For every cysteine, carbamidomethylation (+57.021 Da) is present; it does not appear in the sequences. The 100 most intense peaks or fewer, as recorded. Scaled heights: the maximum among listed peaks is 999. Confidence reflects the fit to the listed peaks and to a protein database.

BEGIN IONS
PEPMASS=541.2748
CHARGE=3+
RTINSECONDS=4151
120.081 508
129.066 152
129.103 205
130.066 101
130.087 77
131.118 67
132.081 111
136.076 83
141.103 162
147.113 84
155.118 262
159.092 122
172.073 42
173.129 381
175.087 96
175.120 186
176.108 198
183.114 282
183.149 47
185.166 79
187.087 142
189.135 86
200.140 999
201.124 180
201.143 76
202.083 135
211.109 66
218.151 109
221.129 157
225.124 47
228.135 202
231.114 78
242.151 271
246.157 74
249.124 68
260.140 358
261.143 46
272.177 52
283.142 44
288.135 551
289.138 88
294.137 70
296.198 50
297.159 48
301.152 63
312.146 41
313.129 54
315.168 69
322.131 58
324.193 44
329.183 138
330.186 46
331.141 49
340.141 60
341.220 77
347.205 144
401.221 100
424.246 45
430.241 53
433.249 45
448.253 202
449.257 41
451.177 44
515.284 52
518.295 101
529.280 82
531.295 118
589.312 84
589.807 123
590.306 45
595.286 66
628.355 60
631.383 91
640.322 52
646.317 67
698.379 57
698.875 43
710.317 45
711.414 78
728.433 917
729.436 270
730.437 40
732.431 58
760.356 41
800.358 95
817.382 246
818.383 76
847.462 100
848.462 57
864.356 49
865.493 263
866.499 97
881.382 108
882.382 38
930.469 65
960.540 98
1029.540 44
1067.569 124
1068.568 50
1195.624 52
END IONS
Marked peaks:
ion	m/z
W immonium	159.092
y(1)	175.120
y(2)	246.157
a(2)	260.140
a(2) iso1	261.143
b(2)	288.135
b(2) iso1	289.138
y(3)	347.205
b(3)	401.221
y(4)-H2O	430.241
y(4)	448.253
y(4) iso1	449.257
b(4)	529.280
y(5)-CH4SO	531.295
y(5)	595.286
y(6)-CH4SO	646.317
y(6)	710.317
y(8)-CH4SO	817.382
y(8)-CH4SO iso1	818.383
y(8)-NH3	864.356
y(8)	881.382
y(8) iso1	882.382
y(9)-CH4SO	930.469
y(10)-CH4SO	1029.540
Proposed sequence: TWIQVIGNDM(ox)TTAR 0.99
Mods: oxidation on M10; Chemical formula: C69H112N20O23S; Monoisotopic mass: 1620.7930 Da; Residues whose order the peaks leave open: T1-W2, V5-I6, G7-N8

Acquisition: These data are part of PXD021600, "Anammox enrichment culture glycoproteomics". The study's record names Candidatus Kuenenia stuttgartensis and Candidatus Brocadia sapporoensis. Bead-beating lysis, TCA precipitation, reduction/alkylation, trypsin digestion, HLB desalting, optional ZIC glycopeptide enrichment or in-gel digestion; nanoLC C18 on Q Exactive Plus, DDA top10 (MS2 17K or 140K resolution). Recorded for this sample: material: enrichment culture biomass. Enzymatic digestion was performed using trypsin. Which fragmentation method? HCD.